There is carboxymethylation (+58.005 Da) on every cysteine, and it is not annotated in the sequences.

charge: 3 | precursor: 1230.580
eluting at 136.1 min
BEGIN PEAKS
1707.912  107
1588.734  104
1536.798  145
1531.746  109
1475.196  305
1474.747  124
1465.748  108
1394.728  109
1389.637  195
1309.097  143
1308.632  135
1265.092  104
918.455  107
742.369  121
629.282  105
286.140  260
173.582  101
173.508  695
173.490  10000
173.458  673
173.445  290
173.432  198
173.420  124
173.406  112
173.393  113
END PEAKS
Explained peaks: 918.455 [y7] | 1394.728 [y11] | 1465.748 [y12 +A] | 1536.798 [y13 +A] | 1389.637 [y24++] | 1588.734 [y28++] | 286.140 [b3 +DLG] | 629.282 [b6 +VED] | 742.369 [b7 +L]
Peptide: DLGVEDLGIYSCDVTETDGIAASYLIDEEELKR (fairly high, 90%)
PTMs: only the fixed ones; Elemental formula: C158H249N37O62S; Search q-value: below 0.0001; Measured neutral mass: 3688.718 Da; Order taken from the database: D1-G3, V4-E5, G8-I9, Y10-I20, S23-I26, D27-R33

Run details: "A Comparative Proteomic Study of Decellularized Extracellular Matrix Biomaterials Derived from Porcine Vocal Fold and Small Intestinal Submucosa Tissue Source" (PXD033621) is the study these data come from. The sample is from Sus scrofa. Conditions of this sample: material: vocal fold; treatment: native (not decellularized). Digestion: trypsin. Instrument for these spectra: Orbitrap Fusion.